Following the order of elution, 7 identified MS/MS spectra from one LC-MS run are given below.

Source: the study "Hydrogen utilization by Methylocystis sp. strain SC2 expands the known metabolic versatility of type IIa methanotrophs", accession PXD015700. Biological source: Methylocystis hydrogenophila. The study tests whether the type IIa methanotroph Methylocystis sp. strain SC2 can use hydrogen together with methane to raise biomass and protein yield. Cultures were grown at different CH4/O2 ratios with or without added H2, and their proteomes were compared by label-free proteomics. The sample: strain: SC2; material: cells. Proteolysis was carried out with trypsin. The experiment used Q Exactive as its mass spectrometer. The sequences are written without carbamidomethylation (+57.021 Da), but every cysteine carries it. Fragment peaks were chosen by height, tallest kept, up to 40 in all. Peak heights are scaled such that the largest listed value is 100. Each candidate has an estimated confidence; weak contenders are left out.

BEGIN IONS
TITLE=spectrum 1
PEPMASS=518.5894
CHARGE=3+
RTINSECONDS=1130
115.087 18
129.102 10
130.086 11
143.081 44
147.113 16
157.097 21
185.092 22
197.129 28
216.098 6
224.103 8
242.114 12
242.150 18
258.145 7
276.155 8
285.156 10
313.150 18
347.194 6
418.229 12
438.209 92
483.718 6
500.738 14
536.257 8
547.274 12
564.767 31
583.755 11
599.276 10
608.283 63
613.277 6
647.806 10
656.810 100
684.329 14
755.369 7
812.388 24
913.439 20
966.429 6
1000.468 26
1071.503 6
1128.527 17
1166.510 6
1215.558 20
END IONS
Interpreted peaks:
a_2	115.087
y_1-H2O	129.102
y_1-NH3	130.086
b_2	143.081
y_1	147.113
PS-CO internal	157.097
PS internal	185.092
VP internal	197.129
SGA internal	216.098
PSG-H2O internal	224.103
PSG internal	242.114
b_3	242.150
y_2-H2O	258.145
y_2	276.155
PSGA internal	313.150
y_3	347.194
y_4	418.229
y_14+++	438.209
y_10++	500.738
y_11++	536.257
y_5	547.274
y_12++	564.767
y_13-H2O++	599.276
y_13++	608.283
y_14-H2O++	647.806
y_14++	656.810
y_6	684.329
y_7	755.369
y_8	812.388
y_9	913.439
y_10	1000.468
y_11	1071.503
y_12	1128.527
y_13	1215.558
Putative peptide: AAVPSGASTGAHEAAEK
Reliability: 99%
Calculated monoisotopic mass: 1552.7481 Da

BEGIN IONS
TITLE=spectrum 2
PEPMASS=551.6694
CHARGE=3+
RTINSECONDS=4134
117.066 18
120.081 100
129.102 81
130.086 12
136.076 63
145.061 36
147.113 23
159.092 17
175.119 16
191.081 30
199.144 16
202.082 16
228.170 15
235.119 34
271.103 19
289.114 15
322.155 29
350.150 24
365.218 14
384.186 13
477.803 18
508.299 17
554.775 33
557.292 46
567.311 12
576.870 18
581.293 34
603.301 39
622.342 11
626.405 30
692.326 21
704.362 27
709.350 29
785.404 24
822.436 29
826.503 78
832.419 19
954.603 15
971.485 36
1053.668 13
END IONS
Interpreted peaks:
a_2	117.066
y_1-H2O	129.102
y_1-NH3	130.086
b_2	145.061
y_1	147.113
b_3	202.082
b_4-H2O	271.103
b_4	289.114
b_5-H2O	384.186
y_9++	477.803
PGEAVL internal	567.311
y_11++	576.870
y_12++	626.405
y_8	826.503
y_9	954.603
y_10	1053.668
Putative peptide: SGGSLVVVKPGEAVLIK
Reliability: 99%
Calculated monoisotopic mass: 1651.9873 Da

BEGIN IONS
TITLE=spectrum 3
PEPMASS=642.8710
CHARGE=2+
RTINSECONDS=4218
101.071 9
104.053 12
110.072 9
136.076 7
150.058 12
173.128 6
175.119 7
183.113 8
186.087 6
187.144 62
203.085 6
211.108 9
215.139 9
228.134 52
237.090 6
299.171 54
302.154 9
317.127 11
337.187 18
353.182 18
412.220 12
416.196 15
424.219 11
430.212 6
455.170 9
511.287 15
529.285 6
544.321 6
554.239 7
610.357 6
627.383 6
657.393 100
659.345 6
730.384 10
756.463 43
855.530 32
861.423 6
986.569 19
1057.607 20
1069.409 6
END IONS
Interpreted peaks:
immonium M	104.053
NA internal	186.087
AM internal	203.085
b_2-NH3	211.108
b_2	228.134
b_3	299.171
AMV internal	302.154
NAM internal	317.127
PGSGL internal	412.220
NAMV internal	416.196
b_4	430.212
PGSGLV internal	511.287
b_5	529.285
y_7	657.393
y_8	756.463
y_9	855.530
y_10	986.569
y_11	1057.607
Putative peptide: INAMVVPGSGLVK
Reliability: 90%
Calculated monoisotopic mass: 1283.7271 Da

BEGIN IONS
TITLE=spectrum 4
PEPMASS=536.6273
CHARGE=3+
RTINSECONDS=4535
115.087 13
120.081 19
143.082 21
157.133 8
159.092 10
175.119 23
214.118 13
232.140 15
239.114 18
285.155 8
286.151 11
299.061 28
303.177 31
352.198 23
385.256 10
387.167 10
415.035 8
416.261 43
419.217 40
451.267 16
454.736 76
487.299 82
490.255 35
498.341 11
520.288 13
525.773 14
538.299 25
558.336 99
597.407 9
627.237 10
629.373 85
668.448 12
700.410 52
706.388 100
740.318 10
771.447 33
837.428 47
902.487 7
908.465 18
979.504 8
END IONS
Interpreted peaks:
AA-CO internal	115.087
AA internal	143.082
y_1	175.119
AAA internal	214.118
y_2	232.140
b_2	239.114
AAAA internal	285.155
y_3-NH3	286.151
y_3	303.177
b_3	352.198
SPAM internal	387.167
y_4	416.261
b_8++	419.217
b_4	451.267
b_9++	454.736
y_5	487.299
b_10++	490.255
b_5-H2O	520.288
b_11++	525.773
b_5	538.299
y_6	558.336
y_7	629.373
y_8	700.410
b_7	706.388
y_9	771.447
b_8	837.428
y_10	902.487
b_9	908.465
b_10	979.504
Putative peptide: THLVSPAMAAAAAIAGR
Reliability: 99%
Calculated monoisotopic mass: 1606.8613 Da

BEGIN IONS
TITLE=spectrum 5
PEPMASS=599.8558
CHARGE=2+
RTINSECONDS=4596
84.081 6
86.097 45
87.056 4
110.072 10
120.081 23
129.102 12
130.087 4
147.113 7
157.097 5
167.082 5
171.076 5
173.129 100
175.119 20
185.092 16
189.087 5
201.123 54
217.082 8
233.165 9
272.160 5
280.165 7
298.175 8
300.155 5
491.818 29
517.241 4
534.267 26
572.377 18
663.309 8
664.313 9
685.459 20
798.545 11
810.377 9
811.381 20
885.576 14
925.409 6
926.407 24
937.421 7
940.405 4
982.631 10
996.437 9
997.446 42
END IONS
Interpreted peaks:
immonium K-NH3	84.081
immonium L/I	86.097
y_1-H2O	129.102
y_1-NH3	130.087
y_1	147.113
a_2	189.087
b_2	217.082
PSI-H2O internal	280.165
PSI internal	298.175
y_10++	491.818
y_6	572.377
y_7	685.459
y_8	798.545
y_9	885.576
y_10	982.631
Putative peptide: TDPSIIGGIVVK
Reliability: 99%
Calculated monoisotopic mass: 1197.6969 Da

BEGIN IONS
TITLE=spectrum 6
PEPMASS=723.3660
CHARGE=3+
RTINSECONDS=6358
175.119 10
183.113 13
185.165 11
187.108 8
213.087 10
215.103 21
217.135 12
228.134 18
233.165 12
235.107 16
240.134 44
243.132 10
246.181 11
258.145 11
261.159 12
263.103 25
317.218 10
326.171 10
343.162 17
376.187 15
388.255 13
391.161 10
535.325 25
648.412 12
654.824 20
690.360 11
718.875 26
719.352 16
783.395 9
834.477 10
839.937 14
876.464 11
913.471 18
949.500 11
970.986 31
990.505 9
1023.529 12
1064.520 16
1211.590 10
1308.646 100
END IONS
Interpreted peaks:
VD-CO internal	187.108
VD internal	215.103
b_3	228.134
FL-CO internal	233.165
DF-CO internal	235.107
EK-H2O internal	240.134
LE internal	243.132
y_2	246.181
EK internal	258.145
FL internal	261.159
DF internal	263.103
y_3	317.218
b_4	343.162
DFL internal	376.187
y_4	388.255
y_5	535.325
y_6	648.412
y_12++	654.824
y_13++	718.875
y_14++	783.395
y_8	834.477
y_15++	839.937
y_16++	913.471
y_9	949.500
y_17++	970.986
y_10	1064.520
y_11	1211.590
y_12	1308.646
Putative peptide: GAVDFLEKPFDDDALFAAVK
Reliability: 99%
Calculated monoisotopic mass: 2167.0837 Da

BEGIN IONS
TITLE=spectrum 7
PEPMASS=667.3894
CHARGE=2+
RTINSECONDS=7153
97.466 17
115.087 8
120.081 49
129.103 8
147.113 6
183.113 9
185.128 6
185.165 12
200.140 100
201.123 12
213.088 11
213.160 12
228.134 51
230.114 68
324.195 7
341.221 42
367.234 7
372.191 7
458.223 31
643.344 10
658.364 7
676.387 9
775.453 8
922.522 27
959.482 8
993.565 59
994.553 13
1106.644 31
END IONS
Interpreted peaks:
immonium F	120.081
y_1-H2O	129.103
y_1	147.113
LA internal	185.128
LV-CO internal	185.165
a_2	200.140
LV internal	213.160
b_2	228.134
b_3-NH3	324.195
b_3	341.221
y_6	676.387
y_7	775.453
y_8	922.522
y_9	993.565
y_10	1106.644
Putative peptide: NLLAFVETLVSK
Reliability: 99%
Calculated monoisotopic mass: 1332.7653 Da